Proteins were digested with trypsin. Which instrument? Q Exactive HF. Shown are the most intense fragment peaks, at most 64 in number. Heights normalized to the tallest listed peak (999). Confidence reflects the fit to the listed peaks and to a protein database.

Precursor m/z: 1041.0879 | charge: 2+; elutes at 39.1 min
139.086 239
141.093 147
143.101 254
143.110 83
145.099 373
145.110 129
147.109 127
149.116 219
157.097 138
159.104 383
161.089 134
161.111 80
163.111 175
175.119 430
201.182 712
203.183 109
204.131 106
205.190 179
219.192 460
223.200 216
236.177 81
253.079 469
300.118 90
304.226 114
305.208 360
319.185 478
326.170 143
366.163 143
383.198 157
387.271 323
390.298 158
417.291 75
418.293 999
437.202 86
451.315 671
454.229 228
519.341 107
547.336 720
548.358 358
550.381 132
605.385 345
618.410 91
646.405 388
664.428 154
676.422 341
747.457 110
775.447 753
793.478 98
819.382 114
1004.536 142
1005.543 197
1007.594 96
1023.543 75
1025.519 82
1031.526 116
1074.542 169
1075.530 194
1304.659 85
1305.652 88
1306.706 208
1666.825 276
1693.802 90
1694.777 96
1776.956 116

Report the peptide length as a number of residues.
13 residues long.

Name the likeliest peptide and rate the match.
1. [iTRAQ8plex]-LEVEPSDTIENVK[iTRAQ8plex]	99%

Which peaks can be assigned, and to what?
300.118 is internal-PSD; 326.170 is internal-VEP; 390.298 is a1; 418.293 is b1; 451.315 is y1; 519.341 is a2; 547.336 is b2; 550.381 is y2; 618.410 is a3; 646.405 is b3; 664.428 is y3; 775.447 is b4; 793.478 is y4; 1007.594 is y6; 1074.542 is b7; 1306.706 is y9

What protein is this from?
Polyubiquitin-C (C7M84_016145, A0A3R7Q158), residues 15 to 27; number of other genes with the same peptide: 6.

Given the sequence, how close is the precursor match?
m/z calculated: 1041.0829. Resulting error: +4.8 ppm.